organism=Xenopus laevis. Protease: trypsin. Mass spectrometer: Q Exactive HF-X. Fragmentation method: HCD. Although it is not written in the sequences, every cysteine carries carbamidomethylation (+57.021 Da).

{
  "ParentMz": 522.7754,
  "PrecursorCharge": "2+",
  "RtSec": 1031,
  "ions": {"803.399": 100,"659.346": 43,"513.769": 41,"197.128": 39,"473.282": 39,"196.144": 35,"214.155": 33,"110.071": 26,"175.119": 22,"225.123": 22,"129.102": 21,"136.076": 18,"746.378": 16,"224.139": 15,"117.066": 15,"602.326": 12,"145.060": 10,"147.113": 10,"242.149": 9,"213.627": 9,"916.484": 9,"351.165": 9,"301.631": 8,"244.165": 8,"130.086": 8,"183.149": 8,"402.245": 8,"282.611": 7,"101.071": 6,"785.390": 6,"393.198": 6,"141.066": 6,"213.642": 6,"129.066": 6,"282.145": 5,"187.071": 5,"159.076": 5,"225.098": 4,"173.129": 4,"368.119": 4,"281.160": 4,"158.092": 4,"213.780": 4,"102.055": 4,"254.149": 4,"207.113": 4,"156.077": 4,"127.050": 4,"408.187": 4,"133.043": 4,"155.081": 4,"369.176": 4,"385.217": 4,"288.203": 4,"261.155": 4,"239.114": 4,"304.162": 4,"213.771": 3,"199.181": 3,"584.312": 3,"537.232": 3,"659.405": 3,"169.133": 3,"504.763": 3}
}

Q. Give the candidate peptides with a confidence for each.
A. QLGSGEANIR [almost certain, 99%]

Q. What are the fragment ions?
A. y1 175.119; y2 288.203; y3 402.245; y4 473.282; y5 602.326; y6 659.346; y7 746.378; y8 803.399; y9 916.484; b2 242.149; y1-NH3 158.092; y3-NH3 385.217; y5-H2O 584.312; y8-H2O 785.390; y8-H2O 2+ 393.198; b2-H2O 224.139; b2-NH3 225.123; b3-H2O 281.160; b3-NH3 282.145; b4-NH3 369.176; a1 101.071; a2 214.155; parent-H2O 2+ 513.769; int(GS-CO) 117.066; int(GS-H2O) 127.050; int(GS) 145.060; int(GE-CO) 159.076; int(GE) 187.071; immonium E 102.055

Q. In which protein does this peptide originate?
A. Basement membrane-specific heparan sulfate proteoglycan core protein (hspg2.L, A0A8J0TCP3), residues 4411 to 4420; the same sequence is also encoded elsewhere (other genes: 1).

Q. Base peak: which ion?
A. The signal at m/z 803.399 is annotated y8: the last 8 residues (GSGEANIR), charge 1+.